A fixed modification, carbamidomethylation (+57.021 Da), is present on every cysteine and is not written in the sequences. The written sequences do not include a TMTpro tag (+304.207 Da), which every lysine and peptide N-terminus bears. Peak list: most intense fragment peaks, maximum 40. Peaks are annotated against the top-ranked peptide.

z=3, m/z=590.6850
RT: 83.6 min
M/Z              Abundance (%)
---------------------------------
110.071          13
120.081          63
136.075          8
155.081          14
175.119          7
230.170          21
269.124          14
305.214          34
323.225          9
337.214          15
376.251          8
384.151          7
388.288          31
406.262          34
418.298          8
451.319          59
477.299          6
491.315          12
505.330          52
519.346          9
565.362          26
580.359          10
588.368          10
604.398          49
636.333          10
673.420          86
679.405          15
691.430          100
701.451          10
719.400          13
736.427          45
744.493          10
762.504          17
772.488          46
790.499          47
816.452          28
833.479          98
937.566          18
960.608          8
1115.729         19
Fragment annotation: {"imm. F": 120.081, "int PG": 155.081, "int PGN": 269.124, "cleaved tag": 305.214, "b1": 406.262, "y1": 451.319, "b2": 505.330, "y2": 565.362, "b3": 604.398, "b4-H2O": 673.420, "y3": 679.405, "b4": 691.430, "y4-NH3": 719.400, "y4": 736.427, "a5": 762.504, "b5-H2O": 772.488, "b5": 790.499, "y5-NH3": 816.452, "y5": 833.479, "b6": 937.566}
Ranked matches:
1. TVVSVFPGNNK | 0.99
Mods: only the fixed ones
Bond coverage: 10 of 10
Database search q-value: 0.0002
Protein match: Villin-like protein (Vill, Q91YD6)
Measured neutral mass: 1769.033 Da

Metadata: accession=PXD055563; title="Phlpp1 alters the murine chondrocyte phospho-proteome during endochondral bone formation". Sampled organism(s): Mus musculus. Cell lysis in SDS/TEAB, S-trap trypsin digestion, TMTpro labelling, basic pH fractionation into 12 concatenated fractions; part analysed as total proteome, rest Fe-NTA phosphopeptide enriched; nanoLC C18 120 min gradient, Orbitrap Eclipse DDA. Conditions of this sample: material: chondrocytes; extract: total protein (unenriched); fraction: 06. The protease used was trypsin.